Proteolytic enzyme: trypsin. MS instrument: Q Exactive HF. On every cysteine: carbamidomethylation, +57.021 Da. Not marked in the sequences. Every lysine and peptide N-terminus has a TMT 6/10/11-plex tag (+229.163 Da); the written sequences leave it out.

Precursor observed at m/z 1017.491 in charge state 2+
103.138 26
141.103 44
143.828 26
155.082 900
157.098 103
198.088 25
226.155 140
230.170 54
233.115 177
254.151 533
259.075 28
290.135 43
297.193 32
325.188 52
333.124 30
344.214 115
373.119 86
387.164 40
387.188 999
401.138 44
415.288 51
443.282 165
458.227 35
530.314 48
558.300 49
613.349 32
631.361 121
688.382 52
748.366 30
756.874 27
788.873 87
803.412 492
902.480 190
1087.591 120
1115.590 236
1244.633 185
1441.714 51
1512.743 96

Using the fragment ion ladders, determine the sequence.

Precursor record: m/z 1017.491 | charge 2+ | neutral mass 2032.967 Da.

With water plus a proton (19.018) as the starting point, the y ladder from the C-terminus reads:
y2 233.115: +214.097 = a gap, perhaps D + V
y3 290.135: +57.020 = G
y4 387.188: +97.053 = P
y5 458.227: +71.039 = A
Remainder from the last y ion to MH+: 1575.75 = a gap that this step does not resolve

Reading from the N-terminal end, the b series starts at a proton (1.007):
b1 344.214: +343.207 = N with the terminal +229.16
b2 443.282: +99.068 = V
b3 530.314: +87.032 = S
b4 631.361: +101.047 = T
b5 688.382: +57.021 = G
b6 803.412: +115.030 = D
b7 902.480: +99.068 = V
b9 1115.590: +213.110 = a gap, perhaps G + R, or N + V
b10 1244.633: +129.043 = E

From b 1244.633, y 458.227 and the neutral mass: 332.12 = a gap that this step does not resolve

Result: NVSTGDV{213.110}E{332.12}APG{214.097}, incomplete where a mass is shown.

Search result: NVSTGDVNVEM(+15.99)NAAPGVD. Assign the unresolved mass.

213.110: NV, 213.111 by calculation
332.12: M(+15.99)NA, 332.115 by calculation
214.097: VD, 214.095 by calculation
Calculated mass 2032.957 Da; observed 2032.967 Da.

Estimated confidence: confident, 99%
What each peak is: {"internal-PG": 155.082, "internal-GV": 157.098, "whole tag": 230.170, "y2": 233.115, "internal-PGV": 254.151, "y3": 290.135, "internal-APGV": 325.188, "internal-M(+15.99)NA": 333.124, "b1": 344.214, "y4": 387.188, "a2": 415.288, "b2": 443.282, "y5": 458.227, "b3": 530.314, "b4-H2O": 613.349, "b4": 631.361, "b5": 688.382, "b6": 803.412, "b7": 902.480, "a9": 1087.591, "b9": 1115.590, "b10": 1244.633, "b12-CH4SO": 1441.714, "b13-CH4SO": 1512.743}